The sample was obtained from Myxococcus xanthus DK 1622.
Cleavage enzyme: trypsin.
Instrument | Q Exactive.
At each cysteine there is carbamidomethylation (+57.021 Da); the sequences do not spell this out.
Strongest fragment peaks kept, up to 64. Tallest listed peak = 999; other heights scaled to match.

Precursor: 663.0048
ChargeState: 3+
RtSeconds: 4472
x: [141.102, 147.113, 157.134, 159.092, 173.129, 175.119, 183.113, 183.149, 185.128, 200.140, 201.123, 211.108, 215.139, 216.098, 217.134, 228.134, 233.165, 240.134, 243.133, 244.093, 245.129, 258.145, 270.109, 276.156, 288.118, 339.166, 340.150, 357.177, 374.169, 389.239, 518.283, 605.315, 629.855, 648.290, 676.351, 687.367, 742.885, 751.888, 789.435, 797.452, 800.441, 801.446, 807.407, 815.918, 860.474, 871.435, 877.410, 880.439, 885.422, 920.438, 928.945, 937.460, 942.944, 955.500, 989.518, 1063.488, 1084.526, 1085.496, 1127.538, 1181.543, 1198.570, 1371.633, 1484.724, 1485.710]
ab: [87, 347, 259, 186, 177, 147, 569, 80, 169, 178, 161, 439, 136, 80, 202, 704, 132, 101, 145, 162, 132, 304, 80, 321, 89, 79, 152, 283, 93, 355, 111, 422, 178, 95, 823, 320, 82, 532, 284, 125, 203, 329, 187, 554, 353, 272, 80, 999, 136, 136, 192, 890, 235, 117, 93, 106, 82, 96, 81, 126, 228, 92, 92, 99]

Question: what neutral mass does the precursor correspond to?
The calculation (m/z − 1.00728) × 3 returns 1985.993 Da.

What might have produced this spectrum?
- LNEQEDRLEAIASELEK: firm

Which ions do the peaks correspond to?
y1 (147.113); y2 (276.156); y3 (389.239); y4 (518.283); y5 (605.315); y6 (676.351); y7 (789.435); y8 (860.474); y9 (989.518); y11^2 (629.855); y12^2 (687.367); y13^2 (751.888); y14^2 (815.918); y15^2 (880.439); y16^2 (937.460); b2 (228.134); b3 (357.177); b9 (1127.538); b10 (1198.570); y2-H2O (258.145); y13-H2O^2 (742.885); y14-NH3^2 (807.407); y15-H2O^2 (871.435); y16-NH3^2 (928.945); b2-NH3 (211.108); b3-H2O (339.166); b3-NH3 (340.150); b10-NH3 (1181.543); a2 (200.140); internal-AI-CO (157.134); internal-AI (185.128); internal-LE-CO (215.139); internal-NE-CO (216.098); internal-LE (243.133); internal-NE (244.093); internal-ASE-H2O (270.109); internal-ASE (288.118)

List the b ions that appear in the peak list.
b2, b3, b9 and b10.